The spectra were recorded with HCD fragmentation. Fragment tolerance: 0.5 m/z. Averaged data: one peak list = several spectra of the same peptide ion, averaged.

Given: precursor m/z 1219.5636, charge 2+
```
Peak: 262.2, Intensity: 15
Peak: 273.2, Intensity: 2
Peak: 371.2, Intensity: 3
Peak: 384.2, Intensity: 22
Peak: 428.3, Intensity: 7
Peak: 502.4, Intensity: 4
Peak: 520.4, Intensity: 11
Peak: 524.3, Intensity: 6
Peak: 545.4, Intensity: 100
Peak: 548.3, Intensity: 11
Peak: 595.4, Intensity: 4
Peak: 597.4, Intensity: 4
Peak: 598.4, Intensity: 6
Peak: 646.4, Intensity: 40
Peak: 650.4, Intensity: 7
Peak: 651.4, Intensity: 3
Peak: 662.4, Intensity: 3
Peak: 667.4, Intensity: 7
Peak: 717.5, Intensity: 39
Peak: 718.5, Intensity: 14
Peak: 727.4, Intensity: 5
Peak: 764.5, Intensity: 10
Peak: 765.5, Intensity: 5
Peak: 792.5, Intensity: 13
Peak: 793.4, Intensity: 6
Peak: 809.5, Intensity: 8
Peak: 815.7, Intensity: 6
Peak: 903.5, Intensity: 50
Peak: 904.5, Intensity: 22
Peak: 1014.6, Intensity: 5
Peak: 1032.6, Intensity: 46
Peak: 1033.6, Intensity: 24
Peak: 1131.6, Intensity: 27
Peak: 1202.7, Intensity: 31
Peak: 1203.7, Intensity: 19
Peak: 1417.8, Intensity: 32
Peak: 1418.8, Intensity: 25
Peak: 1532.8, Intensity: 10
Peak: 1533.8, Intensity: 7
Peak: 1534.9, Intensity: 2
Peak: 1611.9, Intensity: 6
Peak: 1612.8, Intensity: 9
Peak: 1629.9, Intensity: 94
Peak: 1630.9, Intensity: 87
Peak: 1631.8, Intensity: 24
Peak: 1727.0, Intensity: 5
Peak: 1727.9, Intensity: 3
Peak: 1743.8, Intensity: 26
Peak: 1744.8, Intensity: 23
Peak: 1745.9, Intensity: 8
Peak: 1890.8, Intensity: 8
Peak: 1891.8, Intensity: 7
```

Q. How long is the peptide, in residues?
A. Number of residues: 20.

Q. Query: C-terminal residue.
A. R = arginine.

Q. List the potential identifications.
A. WVDFFNPDSQAVEWATPWSR (confidence 99%)

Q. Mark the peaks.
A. 262.2 y2 | 545.4 y4 | 646.4 y5 | 717.5 y6 | 903.5 y7 | 1032.6 y8 | 1131.6 y9 | 1202.7 y10 | 1417.8 y12 | 1532.8 y13 | 1629.9 y14 | 815.7 y14++ | 1743.8 y15 | 1890.8 y16 | 548.3 b4 | 809.5 b6 | 1014.6 y8-H2O | 1611.9 y14-H2O | 1612.8 y14-NH3 | 1727.0 y15-NH3 | 384.2 b3-NH3 | 792.5 b6-NH3 | 520.4 a4 | 667.4 a5 | 718.5 y6 13C | 793.4 b6-NH3 13C | 904.5 y7 13C | 1033.6 y8 13C | 1203.7 y10 13C | 1418.8 y12 13C | 1533.8 y13 13C | 1630.9 y14 13C | 1727.9 y15-NH3 13C | 1744.8 y15 13C | 1891.8 y16 13C

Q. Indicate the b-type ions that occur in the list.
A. b4 and b6.